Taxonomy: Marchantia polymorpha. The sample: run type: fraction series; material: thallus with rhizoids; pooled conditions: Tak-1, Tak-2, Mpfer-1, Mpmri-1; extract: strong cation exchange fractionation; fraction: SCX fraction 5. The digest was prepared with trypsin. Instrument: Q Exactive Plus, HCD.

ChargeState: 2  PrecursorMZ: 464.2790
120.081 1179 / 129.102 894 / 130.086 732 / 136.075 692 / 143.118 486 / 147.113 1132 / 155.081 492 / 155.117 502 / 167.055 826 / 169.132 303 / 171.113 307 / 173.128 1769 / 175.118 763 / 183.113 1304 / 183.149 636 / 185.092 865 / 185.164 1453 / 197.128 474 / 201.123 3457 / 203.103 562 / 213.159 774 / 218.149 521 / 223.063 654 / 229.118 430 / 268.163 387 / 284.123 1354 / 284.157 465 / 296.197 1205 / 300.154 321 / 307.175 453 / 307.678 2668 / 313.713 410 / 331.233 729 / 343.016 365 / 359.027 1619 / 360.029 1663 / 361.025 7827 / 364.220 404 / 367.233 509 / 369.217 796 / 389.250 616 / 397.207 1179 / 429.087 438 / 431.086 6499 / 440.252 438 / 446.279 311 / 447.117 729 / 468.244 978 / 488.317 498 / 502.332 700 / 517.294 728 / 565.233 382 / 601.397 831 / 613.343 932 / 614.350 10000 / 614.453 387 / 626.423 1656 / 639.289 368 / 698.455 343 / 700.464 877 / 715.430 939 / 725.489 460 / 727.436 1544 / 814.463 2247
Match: LSLPGELAK, 99%
Mass error: -0.3 ppm | Share of listed intensity explained: 44% | Bonds covered: 7 of 8 | Measured neutral mass: 926.543 Da
What each peak is:
129.102 → y1-H2O
130.086 → y1-NH3
147.113 → y1
173.128 → a2
183.113 → b2-H2O
201.123 → b2
218.149 → y2
268.163 → int(LPG)
284.123 → int(PGE)
296.197 → b3-H2O
300.154 → int(GEL)
307.678 → y6++
331.233 → y3
364.220 → y7++
397.207 → int(LPGE)
468.244 → int(PGELA)
517.294 → y5
614.350 → y6
727.436 → y7
814.463 → y8